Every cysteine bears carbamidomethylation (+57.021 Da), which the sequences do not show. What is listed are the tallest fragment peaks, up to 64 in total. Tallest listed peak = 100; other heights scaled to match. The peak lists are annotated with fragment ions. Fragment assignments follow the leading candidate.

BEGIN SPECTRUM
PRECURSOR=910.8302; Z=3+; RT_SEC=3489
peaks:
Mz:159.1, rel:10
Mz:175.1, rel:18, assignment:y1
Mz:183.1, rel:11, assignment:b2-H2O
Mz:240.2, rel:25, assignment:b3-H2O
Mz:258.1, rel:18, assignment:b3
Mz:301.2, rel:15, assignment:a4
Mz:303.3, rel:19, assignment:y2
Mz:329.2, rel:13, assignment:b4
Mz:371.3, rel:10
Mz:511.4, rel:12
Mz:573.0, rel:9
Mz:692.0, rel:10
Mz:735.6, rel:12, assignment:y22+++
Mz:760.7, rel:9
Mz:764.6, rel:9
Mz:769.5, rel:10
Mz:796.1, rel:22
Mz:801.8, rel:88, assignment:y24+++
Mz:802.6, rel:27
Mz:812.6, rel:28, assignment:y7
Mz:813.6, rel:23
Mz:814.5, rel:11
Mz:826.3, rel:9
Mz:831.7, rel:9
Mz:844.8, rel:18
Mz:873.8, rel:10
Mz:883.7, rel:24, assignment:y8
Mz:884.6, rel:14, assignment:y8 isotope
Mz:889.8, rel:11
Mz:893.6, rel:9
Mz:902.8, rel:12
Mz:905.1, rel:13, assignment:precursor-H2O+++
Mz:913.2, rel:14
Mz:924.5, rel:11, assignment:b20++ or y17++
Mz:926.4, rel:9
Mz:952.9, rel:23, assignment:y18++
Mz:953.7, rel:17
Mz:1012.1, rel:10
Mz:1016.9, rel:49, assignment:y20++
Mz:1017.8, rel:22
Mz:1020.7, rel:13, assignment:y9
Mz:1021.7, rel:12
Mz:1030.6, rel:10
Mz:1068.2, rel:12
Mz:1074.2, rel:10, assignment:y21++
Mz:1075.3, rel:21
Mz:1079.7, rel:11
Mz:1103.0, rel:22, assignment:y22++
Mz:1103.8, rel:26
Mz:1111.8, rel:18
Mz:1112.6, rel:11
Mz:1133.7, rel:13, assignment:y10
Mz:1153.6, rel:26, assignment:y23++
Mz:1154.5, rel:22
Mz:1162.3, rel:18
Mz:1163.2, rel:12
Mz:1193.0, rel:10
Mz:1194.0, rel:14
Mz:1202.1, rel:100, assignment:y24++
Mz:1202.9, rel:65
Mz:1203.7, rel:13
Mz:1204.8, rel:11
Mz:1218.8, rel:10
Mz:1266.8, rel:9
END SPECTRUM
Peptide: LSGAPTGDGAGALHALHALHAPVLAEKR
Confidence: 99%
Mods: none; Elemental formula: C120H196N38O35; Calculated mass: 2729.4725 Da; Mass error: -1.4 ppm; Intensity explained: 48%; Bond coverage: 13 of 27; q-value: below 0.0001; From protein: Kelch repeat and K+ channel tetramerisation domain containing protein (TGME49_262150, S8F4L7); Position in protein: 239-266; Organism: Toxoplasma gondii; Order not shown by the fragments: L1-G3, G9-A10, G11-A18, P22-E26

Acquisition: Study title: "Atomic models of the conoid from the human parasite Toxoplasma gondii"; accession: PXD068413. The sample is from Toxoplasma gondii. Protein digestion was performed with trypsin. MS used: Orbitrap Eclipse. Fragment m/z values are accurate only to about 0.5.